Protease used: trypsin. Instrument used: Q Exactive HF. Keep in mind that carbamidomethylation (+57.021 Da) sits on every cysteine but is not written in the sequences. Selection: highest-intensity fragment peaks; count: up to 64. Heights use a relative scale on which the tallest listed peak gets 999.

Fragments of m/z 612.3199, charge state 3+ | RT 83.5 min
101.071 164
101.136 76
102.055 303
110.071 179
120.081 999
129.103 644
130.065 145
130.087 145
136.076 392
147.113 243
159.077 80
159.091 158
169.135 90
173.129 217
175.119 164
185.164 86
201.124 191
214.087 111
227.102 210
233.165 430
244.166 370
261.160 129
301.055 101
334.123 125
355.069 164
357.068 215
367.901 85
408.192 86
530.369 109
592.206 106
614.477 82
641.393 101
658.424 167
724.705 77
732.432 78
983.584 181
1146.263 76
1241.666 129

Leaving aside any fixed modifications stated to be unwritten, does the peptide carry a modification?
Yes, it carries oxidation on M3.

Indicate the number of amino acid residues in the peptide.
It has 15 residues.

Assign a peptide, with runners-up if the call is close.
1) LFM(ox)WEEPEVQAALKK | secure, 99%

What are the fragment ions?
  101.07 immonium Q
  102.06 immonium E
  120.08 immonium F
  129.10 y1-H2O
  130.09 y1-NH3
  147.11 y1
  159.09 immonium W
  233.17 a2
  261.16 b2
  408.19 b3
  530.37 y5
  592.21 int(M(ox)WEE)
  641.39 y6-NH3
  658.42 y6
  983.58 y9
  1241.67 y11

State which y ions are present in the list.
y1, y5, y6, y9 and y11.

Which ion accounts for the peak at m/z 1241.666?
The peak at m/z 1241.666 belongs to y11, i.e. the last 11 residues (EEPEVQAALKK), charge 1+.